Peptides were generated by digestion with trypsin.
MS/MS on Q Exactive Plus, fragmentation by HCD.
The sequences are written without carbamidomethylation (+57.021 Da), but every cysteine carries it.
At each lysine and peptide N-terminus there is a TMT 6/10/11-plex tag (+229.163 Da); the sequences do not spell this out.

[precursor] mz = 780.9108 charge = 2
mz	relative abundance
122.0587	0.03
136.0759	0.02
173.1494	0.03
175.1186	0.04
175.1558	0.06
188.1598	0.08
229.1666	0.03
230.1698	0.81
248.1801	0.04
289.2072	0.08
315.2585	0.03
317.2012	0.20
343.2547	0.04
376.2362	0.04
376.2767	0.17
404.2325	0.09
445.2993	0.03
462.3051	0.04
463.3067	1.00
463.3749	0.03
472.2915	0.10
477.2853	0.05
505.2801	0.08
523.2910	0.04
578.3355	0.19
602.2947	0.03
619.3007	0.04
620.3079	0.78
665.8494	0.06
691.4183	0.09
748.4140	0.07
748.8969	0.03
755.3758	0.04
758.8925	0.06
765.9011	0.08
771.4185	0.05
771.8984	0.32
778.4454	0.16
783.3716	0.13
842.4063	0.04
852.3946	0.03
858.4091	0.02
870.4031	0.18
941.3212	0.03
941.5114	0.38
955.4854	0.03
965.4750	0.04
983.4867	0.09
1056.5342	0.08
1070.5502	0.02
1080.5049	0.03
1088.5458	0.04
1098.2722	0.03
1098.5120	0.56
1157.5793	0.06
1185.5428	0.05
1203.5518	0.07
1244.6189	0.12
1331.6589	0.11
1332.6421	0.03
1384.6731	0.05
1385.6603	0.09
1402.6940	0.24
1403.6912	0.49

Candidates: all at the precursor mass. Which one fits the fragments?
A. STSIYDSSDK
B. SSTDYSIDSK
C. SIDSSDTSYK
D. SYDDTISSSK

Candidate B: SSTDYSIDSK.

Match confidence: 0.99
Explained peaks:
- y1, 376.28
- y2, 463.31
- y3, 578.34
- y4, 691.42
- y5, 778.45
- y6, 941.51
- y7, 1056.53
- y8, 1157.58
- y9, 1244.62
- b1, 317.20
- b2, 404.23
- b3, 505.28
- b4, 620.31
- b5, 783.37
- b6, 870.40
- b7, 983.49
- b8, 1098.51
- b9, 1185.54
- y2-H2O, 445.30
- b4-H2O, 602.29
- b6-H2O, 852.39
- b7-H2O, 965.48
- b8-H2O, 1080.50
- a1, 289.21
- a2, 376.24
- a3, 477.29
- a5, 755.38
- a6, 842.41
- a7, 955.49
- parent-H2O 2+, 771.90
- imm(Y), 136.08
- tag ion, 230.17